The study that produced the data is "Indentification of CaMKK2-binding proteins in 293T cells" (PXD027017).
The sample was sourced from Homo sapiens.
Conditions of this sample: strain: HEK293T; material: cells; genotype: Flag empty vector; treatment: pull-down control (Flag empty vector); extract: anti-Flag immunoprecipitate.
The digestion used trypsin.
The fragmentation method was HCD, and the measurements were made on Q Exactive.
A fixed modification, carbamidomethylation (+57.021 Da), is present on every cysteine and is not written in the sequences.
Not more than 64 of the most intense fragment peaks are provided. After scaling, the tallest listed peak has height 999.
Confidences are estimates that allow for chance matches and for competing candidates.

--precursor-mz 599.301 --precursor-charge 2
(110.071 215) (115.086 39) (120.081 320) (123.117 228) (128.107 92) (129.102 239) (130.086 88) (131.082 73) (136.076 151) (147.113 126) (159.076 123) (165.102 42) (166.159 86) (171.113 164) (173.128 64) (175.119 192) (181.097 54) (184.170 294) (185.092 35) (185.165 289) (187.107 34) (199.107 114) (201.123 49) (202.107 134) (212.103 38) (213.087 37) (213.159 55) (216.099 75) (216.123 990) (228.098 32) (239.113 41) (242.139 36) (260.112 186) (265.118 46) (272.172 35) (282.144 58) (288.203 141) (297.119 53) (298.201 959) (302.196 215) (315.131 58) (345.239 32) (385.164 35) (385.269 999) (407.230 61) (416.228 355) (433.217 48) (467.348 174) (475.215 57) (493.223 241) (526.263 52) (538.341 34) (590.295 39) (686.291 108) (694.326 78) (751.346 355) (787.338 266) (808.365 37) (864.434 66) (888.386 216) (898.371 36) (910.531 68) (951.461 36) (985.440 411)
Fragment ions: imm. Y = 136.076, y1+ = 175.119, a2+ = 185.165, b2+ = 213.159, y6-H2O++ = 385.164, y8++ = 493.223, y4+ = 526.263, parent-H2O++ = 590.295, y5+ = 686.291, y6+ = 787.338, y7+ = 888.386, y8+ = 985.440
Top hit: VIPTTCTYSR
Confidence in the match: very high
Modified residues: only the fixed ones
Theoretical neutral mass: 1196.5860 Da
Intensity explained: 20%
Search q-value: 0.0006